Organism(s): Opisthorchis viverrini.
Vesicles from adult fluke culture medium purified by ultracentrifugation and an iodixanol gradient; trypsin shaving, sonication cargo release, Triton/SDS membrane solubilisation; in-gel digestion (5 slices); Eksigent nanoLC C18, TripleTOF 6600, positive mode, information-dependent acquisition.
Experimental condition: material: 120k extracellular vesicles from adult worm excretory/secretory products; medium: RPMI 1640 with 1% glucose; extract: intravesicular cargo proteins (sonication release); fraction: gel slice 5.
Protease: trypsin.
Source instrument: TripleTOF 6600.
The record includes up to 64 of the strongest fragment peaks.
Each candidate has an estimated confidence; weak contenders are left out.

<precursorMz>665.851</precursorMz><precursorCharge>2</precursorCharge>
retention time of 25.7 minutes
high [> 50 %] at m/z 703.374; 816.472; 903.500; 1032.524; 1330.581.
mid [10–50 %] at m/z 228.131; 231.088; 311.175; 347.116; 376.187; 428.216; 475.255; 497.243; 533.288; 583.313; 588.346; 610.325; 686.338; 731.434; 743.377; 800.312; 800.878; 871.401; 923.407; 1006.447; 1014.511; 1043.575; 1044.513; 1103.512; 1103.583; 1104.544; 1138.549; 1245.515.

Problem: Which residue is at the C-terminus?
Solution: Arginine (R)

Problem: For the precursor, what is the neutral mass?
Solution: The value is 1329.687 Da, the product of (m/z − 1.00728) and 2.

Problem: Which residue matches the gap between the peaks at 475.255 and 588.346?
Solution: Between the peaks lies a gap of 113.091, matching leucine or isoleucine (L/I), for which the residue mass is 113.084.

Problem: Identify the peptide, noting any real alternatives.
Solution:
1. GGIAESIDIVSNR (firm, 99%)

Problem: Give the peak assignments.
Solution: 228.131 [b3], 376.187 [y3], 428.216 [b5], 475.255 [y4], 497.243 [b6-H2O], 588.346 [y5], 610.325 [b7-H2O], 686.338 [y6-NH3], 703.374 [y6], 743.377 [b8], 816.472 [y7], 903.500 [y8], 1014.511 [y9-H2O], 1032.524 [y9], 1103.583 [y10], 1138.549 [b12-H2O]

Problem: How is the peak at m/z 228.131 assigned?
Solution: You are looking at b3 at m/z 228.131, which corresponds to the first 3 residues (GGI), charge 1+.

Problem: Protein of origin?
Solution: K Homology domain-containing protein (T265_06220, A0A074ZLB3), residues 46 to 58 (not unique: other genes encoding it, 1).

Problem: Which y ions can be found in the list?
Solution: y3, y4, y5, y6, y7, y8, y9 and y10.

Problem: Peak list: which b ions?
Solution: b3, b5 and b8.